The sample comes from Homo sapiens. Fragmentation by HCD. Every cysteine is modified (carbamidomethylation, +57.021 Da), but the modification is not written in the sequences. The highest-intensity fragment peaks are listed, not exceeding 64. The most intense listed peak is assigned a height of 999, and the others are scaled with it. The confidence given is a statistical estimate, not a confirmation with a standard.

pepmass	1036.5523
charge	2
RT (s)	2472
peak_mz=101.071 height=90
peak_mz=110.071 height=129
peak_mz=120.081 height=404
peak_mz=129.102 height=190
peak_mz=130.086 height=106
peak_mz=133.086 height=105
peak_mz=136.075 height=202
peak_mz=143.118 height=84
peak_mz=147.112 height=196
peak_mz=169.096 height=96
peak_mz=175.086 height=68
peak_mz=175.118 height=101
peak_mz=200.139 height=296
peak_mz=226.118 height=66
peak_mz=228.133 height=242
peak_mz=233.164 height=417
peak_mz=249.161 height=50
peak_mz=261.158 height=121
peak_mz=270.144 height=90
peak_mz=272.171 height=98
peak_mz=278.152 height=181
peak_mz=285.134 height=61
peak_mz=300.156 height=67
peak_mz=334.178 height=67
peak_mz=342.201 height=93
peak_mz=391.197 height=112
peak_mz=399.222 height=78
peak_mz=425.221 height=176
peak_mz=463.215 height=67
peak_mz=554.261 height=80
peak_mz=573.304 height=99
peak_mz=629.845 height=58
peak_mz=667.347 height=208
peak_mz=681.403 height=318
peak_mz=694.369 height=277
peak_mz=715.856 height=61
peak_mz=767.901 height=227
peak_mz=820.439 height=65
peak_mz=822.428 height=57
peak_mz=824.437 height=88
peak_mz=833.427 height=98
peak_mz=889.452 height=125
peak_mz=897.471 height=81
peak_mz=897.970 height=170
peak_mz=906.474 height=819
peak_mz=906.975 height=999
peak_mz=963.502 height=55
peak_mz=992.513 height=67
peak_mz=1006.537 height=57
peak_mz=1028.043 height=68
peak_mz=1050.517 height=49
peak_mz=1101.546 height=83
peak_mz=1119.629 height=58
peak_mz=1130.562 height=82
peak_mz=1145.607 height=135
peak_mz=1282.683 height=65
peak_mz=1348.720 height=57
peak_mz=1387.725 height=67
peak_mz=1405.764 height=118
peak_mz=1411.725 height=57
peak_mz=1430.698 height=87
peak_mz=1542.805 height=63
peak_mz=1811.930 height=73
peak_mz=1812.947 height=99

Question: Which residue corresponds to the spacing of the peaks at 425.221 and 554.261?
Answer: Between the peaks lies a gap of 129.040, matching glutamate (E), for which the residue mass is 129.043.

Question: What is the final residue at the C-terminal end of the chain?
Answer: It is lysine (K).

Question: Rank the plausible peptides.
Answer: FIPATGHSLRPLDIEFMK (very strong)

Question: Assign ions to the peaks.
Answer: 906.98 = y(16)^2 M+1, 906.47 = y(16)^2, 233.16 = a(2), 120.08 = imm(F), 694.37 = b(13)-18^2, 667.35 = y(5), 147.11 = y(1), 129.10 = y(1)-18, 278.15 = y(2), 425.22 = y(3), 897.97 = b(16)^2, 110.07 = imm(H), 889.45 = b(16)-17^2, 261.16 = b(2), 1405.76 = b(13), 130.09 = y(1)-17, 1812.95 = y(16) M+1, 169.10 = int PA, 342.20 = int LDI, 270.14 = int PAT, 824.44 = b(15)^2, 897.47 = y(16)-18^2, 554.26 = y(4), 1811.93 = y(16), 1028.04 = precursor-17^2, 1387.73 = b(13)-18, 992.51 = y(8), 1542.81 = y(13), 822.43 = y(14)^2, 1348.72 = y(11), 963.50 = b(17)^2